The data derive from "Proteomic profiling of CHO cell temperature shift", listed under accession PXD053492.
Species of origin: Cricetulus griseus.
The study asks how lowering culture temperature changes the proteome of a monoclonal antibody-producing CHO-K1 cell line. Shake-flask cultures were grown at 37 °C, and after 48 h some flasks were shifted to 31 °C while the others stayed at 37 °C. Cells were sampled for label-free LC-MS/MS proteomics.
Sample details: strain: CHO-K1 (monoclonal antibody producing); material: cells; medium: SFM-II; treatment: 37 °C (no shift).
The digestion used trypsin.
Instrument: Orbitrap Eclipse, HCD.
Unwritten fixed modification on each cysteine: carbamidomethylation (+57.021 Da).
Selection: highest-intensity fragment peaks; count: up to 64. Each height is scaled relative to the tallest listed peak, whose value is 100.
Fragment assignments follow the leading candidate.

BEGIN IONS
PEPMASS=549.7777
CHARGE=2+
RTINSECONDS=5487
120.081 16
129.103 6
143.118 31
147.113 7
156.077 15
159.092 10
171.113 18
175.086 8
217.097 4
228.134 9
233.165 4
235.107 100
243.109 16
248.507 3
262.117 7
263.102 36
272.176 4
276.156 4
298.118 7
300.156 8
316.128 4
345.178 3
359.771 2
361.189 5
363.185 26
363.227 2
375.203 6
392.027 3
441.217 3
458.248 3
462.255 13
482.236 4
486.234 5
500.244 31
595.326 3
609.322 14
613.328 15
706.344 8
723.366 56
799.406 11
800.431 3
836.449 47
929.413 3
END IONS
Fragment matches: immonium F 120.081, y1-18 129.103, y1 147.113, internal IN 228.134, a2 235.107, internal NF 262.117, b2 263.102, y2 276.156, y3-18 345.178, internal NFV 361.189, y3 363.185, internal FIN 375.203, y4 462.255, y5 609.322, y6-17 706.344, y6 723.366, y7 836.449
Interpretation: DFINFVSEK
Assignment confidence: 99%
Runners-up: -
PTMs: none
Elemental formula: C51H75N11O16
Intensity explained: 62%
Species: Cricetulus griseus
Order not shown by the fragments: D1-F2